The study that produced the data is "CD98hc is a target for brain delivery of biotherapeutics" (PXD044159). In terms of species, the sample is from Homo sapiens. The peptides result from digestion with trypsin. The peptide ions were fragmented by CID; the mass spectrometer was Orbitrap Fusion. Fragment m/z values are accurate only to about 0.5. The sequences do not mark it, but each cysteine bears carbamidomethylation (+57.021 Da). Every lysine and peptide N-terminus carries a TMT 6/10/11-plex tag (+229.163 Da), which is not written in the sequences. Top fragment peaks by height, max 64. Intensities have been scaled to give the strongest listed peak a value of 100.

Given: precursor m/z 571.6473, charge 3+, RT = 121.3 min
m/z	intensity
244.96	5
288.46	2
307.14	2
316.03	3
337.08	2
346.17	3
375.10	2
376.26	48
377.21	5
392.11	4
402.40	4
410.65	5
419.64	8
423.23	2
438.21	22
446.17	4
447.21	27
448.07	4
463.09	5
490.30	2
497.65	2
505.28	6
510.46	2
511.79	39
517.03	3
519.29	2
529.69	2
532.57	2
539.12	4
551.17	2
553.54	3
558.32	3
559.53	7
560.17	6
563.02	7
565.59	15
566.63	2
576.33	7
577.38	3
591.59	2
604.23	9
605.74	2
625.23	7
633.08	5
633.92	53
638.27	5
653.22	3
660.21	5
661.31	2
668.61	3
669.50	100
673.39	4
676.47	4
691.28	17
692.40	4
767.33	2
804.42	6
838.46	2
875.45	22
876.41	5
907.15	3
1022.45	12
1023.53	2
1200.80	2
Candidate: LGFEQAFDEAK
Assignment confidence: firm, 99%
Modifications: only the fixed ones
Theoretical neutral mass: 1711.9187 Da
Explained intensity: 75%
Bond coverage: 7 of 10
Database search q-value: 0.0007
Residues whose order the peaks leave open: L1-E4
Assigned peaks: 376.26 is y1; 447.21 is y2; 576.33 is y3; 691.28 is y4; 346.17 is y4^2; 838.46 is y5; 419.64 is y5^2; 676.47 is b4; 804.42 is b5; 875.45 is b6; 438.21 is b6^2; 1022.45 is b7; 511.79 is b7^2; 633.92 is b9^2; 669.50 is b10^2; 558.32 is y3-18; 673.39 is y4-18; 565.59 is parent-18^3; 377.21 is y1+i; 448.07 is y2+i; 577.38 is y3+i; 692.40 is y4+i; 876.41 is b6+i; 1023.53 is b7+i